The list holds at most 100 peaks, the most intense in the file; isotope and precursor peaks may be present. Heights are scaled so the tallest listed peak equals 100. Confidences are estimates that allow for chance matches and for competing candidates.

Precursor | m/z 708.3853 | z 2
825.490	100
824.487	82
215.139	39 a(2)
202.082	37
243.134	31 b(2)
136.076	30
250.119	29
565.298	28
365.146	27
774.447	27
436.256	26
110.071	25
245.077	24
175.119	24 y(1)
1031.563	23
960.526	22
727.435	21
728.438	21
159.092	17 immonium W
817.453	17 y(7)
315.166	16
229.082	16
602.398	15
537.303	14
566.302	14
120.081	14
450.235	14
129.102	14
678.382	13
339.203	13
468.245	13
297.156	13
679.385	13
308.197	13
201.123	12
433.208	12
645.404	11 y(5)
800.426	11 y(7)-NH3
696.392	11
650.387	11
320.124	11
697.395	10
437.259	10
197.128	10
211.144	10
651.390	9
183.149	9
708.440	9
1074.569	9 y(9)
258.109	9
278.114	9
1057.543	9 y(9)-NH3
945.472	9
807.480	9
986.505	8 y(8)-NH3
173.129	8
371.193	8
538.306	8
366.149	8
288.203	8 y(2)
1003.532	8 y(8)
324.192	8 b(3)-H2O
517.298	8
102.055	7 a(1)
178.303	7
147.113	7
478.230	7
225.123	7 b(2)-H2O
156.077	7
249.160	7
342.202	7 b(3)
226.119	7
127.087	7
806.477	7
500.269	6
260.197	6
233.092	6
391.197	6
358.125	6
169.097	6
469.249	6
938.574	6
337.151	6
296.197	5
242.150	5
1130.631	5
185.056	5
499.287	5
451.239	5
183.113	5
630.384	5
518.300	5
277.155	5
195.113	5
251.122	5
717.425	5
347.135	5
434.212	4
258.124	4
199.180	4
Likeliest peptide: ELVAWGDSVK[+43.0058]LR, probability 75%
Observed mass: 1414.756 Da

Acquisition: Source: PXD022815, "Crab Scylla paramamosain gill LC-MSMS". The biological source of the sample is Scylla paramamosain. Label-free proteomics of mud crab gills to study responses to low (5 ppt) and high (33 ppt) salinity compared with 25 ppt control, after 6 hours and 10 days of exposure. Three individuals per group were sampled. Proteins were digested with trypsin. Instrument used: Orbitrap Fusion Lumos. Fragmentation used: HCD.